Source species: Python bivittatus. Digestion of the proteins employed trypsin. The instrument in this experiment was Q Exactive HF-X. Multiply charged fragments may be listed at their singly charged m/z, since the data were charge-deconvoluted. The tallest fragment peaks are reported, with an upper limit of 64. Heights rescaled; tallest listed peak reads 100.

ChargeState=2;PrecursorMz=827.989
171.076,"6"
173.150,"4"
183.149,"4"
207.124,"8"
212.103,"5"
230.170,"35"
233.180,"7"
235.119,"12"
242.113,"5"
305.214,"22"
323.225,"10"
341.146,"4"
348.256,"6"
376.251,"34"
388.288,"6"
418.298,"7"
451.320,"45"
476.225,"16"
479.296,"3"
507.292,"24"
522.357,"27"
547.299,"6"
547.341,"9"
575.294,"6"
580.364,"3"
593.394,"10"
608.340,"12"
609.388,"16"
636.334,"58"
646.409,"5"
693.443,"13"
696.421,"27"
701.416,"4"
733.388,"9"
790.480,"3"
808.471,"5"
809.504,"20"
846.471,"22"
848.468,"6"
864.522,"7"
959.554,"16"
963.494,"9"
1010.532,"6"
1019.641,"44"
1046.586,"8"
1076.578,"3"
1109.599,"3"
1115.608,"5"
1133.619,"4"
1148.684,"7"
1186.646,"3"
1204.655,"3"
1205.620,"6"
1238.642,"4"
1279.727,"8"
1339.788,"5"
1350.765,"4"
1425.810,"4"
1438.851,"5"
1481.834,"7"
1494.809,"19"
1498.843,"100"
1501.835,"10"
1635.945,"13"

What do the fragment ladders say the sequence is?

Neutral mass 1653.963 Da (precursor m/z 827.989, 2+).

From a start of water plus a proton (19.018), the y ions read from the C-terminal end:
y1 451.320: +432.302 = K(+304.21)
y2 522.357: +71.037 = A
y3 609.388: +87.031 = S
y4 696.421: +87.033 = S
y5 809.504: +113.083 = L/I
y7 1019.641: +210.137 = tentatively L/I + P, order unknown
y8 1148.684: +129.043 = E
y9 1279.727: +131.043 = M
Step from the final y ion to the whole peptide (MH+): 375.24 = A with the terminal +304.21

Reading the b ions from the N-terminus, with a proton (1.007) as the start:
b1 376.251: +375.244 = A with the terminal +304.21
b2 507.292: +131.041 = M
b3 636.334: +129.042 = E
b4 733.388: +97.054 = P
b5 846.471: +113.083 = L/I
b6 959.554: +113.083 = L/I
b7 1046.586: +87.032 = S
b8 1133.619: +87.033 = S
b9 1204.655: +71.036 = A
The gap from the last b ion to the whole peptide (MH+, less water) is 432.31, which corresponds to K(+304.21)

Peptide match [TMTpro]-AMEPILSSAK[TMTpro]; calc. mass 1653.962 Da. The masses do not tell L from I, so that choice is not read from the ladders.

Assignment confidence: firm
Peak identities: y1 451.320, y2 522.357, y3 609.388, y4 696.421, y5 809.504, y7 1019.641, y8 1148.684, y9 1279.727, b1 376.251, b2 507.292, b3 636.334, b4 733.388, b5 846.471, b6 959.554, b7 1046.586, b8 1133.619, b9 1204.655, b8-H2O 1115.608, b9-H2O 1186.646, a1 348.256, a2 479.296, a3 608.340, cleaved tag 305.214